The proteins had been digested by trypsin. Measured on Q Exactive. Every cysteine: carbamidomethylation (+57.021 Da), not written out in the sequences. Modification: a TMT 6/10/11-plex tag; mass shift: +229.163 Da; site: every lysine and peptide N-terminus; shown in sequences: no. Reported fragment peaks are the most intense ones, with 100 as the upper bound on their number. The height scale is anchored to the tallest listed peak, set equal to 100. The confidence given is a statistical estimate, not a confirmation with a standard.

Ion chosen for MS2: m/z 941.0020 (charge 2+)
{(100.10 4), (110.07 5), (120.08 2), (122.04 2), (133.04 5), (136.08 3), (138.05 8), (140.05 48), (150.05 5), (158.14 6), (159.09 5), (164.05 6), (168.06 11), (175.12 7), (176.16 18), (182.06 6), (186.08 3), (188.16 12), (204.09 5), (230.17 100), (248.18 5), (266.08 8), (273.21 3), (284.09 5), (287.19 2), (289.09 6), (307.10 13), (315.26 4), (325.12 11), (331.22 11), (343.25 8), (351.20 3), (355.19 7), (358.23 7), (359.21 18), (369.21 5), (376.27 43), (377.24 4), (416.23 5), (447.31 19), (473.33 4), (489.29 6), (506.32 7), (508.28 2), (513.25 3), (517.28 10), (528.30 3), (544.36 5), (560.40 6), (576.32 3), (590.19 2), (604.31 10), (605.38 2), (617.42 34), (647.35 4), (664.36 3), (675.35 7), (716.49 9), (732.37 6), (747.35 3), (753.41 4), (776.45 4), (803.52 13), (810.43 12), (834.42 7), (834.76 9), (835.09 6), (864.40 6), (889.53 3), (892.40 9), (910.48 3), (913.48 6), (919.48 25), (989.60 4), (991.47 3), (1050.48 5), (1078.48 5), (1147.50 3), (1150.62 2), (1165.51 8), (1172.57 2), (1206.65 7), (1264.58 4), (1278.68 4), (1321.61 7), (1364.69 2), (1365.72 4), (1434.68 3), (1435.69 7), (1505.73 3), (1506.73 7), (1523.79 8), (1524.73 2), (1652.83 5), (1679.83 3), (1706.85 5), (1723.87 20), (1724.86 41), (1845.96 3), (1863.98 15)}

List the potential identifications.
EGTSAGCWSVGLAK [0.99]

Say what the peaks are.
Imm-C(cam) = 133.04 | Imm-W = 159.09 | whole tag = 230.17 | internal AGC = 289.09 | a(1) = 331.22 | b(1) = 359.21 | y(1) = 376.27 | b(2) = 416.23 | y(2) = 447.31 | a(3) = 489.29 | b(3) = 517.28 | y(3) = 560.40 | a(4) = 576.32 | b(4) = 604.31 | y(4) = 617.42 | a(5) = 647.35 | b(5) = 675.35 | y(5) = 716.49 | b(6) = 732.37 | y(6) = 803.52 | a(7) = 864.40 | b(7) = 892.40 | y(7) = 989.60 | a(8) = 1050.48 | b(8) = 1078.48 | b(9)-H2O = 1147.50 | b(9) = 1165.51 | y(9) = 1206.65 | b(10) = 1264.58 | b(11) = 1321.61 | b(12) = 1434.68 | b(13) = 1505.73